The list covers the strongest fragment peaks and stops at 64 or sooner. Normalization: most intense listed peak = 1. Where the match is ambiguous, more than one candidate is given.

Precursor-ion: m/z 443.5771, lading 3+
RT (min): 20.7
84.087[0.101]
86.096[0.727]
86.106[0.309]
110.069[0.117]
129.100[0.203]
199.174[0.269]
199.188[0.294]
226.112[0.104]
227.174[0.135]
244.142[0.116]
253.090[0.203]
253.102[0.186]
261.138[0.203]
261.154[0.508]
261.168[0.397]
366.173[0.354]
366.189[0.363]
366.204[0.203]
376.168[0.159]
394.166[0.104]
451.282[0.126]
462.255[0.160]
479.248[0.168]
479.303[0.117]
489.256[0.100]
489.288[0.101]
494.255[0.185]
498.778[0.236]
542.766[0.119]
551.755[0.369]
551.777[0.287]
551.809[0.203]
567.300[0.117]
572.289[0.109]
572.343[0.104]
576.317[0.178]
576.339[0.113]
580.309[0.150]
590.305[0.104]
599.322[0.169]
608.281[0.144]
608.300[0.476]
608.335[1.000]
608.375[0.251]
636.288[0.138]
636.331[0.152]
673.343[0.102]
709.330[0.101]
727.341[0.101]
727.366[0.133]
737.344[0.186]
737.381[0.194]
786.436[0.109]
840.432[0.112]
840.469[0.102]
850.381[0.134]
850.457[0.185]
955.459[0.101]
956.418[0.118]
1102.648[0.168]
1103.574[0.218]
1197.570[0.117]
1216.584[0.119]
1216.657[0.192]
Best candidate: ILDHLTM[Oxidation]IDNK
Posterior probability: 99%
Elemental formula: C57H97N15O19S; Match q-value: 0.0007; Order not shown by the fragments: N10-K11
Fragment matches:
86.096: immonium L/I
261.154: y2
608.300: y10^2
551.755: y9^2
366.173: internal-LDH
199.174: a2
129.100: y1-H2O
737.344: y6
850.457: y7
494.255: y8^2
599.322: y10-H2O^2
479.248: b4
376.168: y3
636.288: y5
227.174: b2
542.766: y9-H2O^2
110.069: immonium H
1197.570: y10-H2O
840.432: b7
786.436: y7-CH4SO
673.343: y6-CH4SO
489.256: y4

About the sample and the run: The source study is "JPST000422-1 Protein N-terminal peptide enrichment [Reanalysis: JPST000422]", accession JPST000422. HEK293T lysate in PTS buffer, TrypN digestion, SDB StageTip desalting; SCX HPLC (BioIEX) KCl gradient at pH 2.6, 1-min fractions; C18 nanoLC-MS/MS on Orbitrap Fusion Lumos, HCD top10. Recorded for this sample: run type: fraction series; organism: Homo sapiens; strain: HEK293T; material: cells; extract: TrypN digest, SCX salt gradient fractionation; fraction: SCX fraction 31. The protease used was trypsin. Source instrument: Orbitrap Fusion Lumos.